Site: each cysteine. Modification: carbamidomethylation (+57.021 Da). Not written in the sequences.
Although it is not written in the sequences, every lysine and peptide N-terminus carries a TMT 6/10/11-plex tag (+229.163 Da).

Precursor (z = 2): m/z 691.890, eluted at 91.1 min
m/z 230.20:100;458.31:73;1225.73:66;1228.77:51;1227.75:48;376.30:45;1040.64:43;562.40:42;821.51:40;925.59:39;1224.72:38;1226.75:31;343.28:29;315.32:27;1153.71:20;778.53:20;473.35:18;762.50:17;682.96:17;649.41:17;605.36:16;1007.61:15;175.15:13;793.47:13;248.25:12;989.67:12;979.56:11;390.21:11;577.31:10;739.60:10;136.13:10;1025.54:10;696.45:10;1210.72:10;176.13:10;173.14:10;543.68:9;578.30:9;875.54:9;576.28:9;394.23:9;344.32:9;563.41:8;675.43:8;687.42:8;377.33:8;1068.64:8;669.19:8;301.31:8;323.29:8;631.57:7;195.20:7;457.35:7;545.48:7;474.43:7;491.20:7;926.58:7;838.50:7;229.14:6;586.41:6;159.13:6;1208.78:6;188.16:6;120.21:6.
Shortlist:
* IDFSEWK | probable
Share of listed intensity explained: 41%
Order not shown by the fragments: S4-E5
Labelled peaks:
458.31  b2
376.30  y1
1040.64  y6
562.40  y2
821.51  b5
925.59  y5
343.28  b1
315.32  a1
778.53  y4
682.96  precursor-H2O++
605.36  b3
1007.61  b6
793.47  a5
979.56  a6
577.31  a3
563.41  y2 isotope
377.33  y1 isotope
545.48  y2-NH3
926.58  y5 isotope
159.13  imm W
120.21  imm F

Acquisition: Organism: Homo sapiens. Enzyme used for proteolysis: trypsin. MS/MS on Orbitrap Fusion, fragmentation by HCD. The fragment scans are low resolution (about ±0.5 m/z).